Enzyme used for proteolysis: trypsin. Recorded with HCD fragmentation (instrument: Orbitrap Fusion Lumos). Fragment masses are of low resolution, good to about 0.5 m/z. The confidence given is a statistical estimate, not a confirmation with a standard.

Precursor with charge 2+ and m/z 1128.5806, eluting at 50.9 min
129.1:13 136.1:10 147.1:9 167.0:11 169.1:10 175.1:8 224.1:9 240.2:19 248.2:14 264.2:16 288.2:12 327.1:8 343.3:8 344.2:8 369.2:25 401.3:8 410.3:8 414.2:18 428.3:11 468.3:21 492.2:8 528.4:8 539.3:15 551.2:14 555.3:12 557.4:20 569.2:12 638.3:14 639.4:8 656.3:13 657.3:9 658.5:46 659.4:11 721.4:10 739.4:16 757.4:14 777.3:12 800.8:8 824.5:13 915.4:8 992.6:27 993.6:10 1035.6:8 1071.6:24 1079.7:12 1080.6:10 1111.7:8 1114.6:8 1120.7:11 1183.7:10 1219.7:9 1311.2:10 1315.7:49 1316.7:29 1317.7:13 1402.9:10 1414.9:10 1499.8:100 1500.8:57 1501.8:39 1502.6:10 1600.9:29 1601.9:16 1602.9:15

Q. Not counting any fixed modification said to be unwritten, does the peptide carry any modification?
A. No modification to report.

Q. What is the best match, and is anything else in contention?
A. TSPAAEVTPSPPEPAPALEAPAR - confident

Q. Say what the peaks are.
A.
- y15, 1499.8
- y15 isotope, 1500.8
- y13, 1315.7
- y13++, 658.5
- y16, 1600.9
- y13 isotope, 1316.7
- y10, 992.6
- b6, 557.4
- y4, 414.2
- b8-H2O, 739.4
- y16 isotope, 1601.9
- b6-H2O, 539.3
- b7-H2O, 638.3
- b8, 757.4
- y8, 824.5
- b7 or y6, 656.3
- b5, 428.3
- y10 isotope, 993.6
- y14, 1402.9
- y1, 175.1
- y3, 343.3
- b5-H2O, 410.3

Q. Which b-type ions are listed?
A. b5, b6 and b8.

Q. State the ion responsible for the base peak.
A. For m/z 1499.8, the assignment is y15: the last 15 residues (PSPPEPAPALEAPAR), charge 1+.